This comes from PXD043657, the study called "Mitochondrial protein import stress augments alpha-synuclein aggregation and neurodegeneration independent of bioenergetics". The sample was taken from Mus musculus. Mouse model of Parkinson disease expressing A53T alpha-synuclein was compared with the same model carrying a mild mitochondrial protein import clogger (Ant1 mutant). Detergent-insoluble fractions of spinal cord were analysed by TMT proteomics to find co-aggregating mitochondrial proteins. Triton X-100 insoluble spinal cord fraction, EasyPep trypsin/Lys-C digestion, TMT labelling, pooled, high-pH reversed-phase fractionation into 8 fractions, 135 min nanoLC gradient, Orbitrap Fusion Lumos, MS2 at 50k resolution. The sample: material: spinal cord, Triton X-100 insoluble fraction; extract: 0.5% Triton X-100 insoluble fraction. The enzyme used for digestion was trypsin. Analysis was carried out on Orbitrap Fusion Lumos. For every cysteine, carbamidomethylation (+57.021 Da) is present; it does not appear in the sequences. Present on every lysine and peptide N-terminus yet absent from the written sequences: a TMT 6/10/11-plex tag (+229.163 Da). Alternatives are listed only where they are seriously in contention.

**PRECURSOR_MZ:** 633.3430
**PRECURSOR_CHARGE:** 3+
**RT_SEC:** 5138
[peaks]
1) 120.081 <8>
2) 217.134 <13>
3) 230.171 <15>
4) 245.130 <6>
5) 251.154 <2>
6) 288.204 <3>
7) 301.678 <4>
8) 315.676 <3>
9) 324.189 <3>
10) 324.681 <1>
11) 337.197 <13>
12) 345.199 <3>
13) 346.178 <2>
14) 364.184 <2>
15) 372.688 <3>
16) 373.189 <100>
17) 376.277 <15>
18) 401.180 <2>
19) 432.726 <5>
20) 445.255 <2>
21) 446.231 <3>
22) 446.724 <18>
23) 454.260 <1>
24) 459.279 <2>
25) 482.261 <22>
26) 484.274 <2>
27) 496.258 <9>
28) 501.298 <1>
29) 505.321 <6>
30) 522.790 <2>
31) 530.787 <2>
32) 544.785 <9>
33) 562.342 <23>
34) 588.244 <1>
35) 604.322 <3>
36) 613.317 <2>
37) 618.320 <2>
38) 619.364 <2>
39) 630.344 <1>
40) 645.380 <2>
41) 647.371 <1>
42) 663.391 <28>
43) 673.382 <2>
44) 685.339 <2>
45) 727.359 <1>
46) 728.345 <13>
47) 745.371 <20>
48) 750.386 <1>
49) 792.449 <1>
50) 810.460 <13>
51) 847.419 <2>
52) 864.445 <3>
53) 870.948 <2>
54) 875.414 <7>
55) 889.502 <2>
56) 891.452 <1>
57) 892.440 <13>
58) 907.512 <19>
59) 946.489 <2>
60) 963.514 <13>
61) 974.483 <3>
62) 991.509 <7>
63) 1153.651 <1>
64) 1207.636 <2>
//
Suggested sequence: DREDFVPFTGEK (99%)
Elemental formula: C80[13C]8H134N18[15N]2O26
Calculated monoisotopic mass: 1896.9987 Da
Explained intensity: 83%
Bond coverage: 11 of 11
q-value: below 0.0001
Species: Mus musculus
Order not shown by the fragments: none
Matched peaks: 376.277 (y1+) | 505.321 (y2+) | 562.342 (y3+) | 663.391 (y4+) | 810.460 (y5+) | 907.512 (y6+) | 454.260 (y6++) | 1153.651 (y8+) | 345.199 (b1+) | 501.298 (b2+) | 251.154 (b2++) | 630.344 (b3+) | 315.676 (b3++) | 745.371 (b4+) | 373.189 (b4++) | 892.440 (b5+) | 446.724 (b5++) | 991.509 (b6+) | 496.258 (b6++) | 544.785 (b7++) | 618.320 (b8++) | 645.380 (y4-H2O+) | 792.449 (y5-H2O+) | 889.502 (y6-H2O+) | 445.255 (y6-H2O++) | 484.274 (b2-NH3+) | 613.317 (b3-NH3+) | 727.359 (b4-H2O+) | 728.345 (b4-NH3+) | 364.184 (b4-H2O++) | 875.414 (b5-NH3+) | 974.483 (b6-NH3+) | 864.445 (a5+) | 963.514 (a6+) | 217.134 (internal PF-CO) | 245.130 (internal PF) | 346.178 (internal PFT) | 401.180 (internal RED) | 120.081 (imm(F)) | 230.171 (whole tag)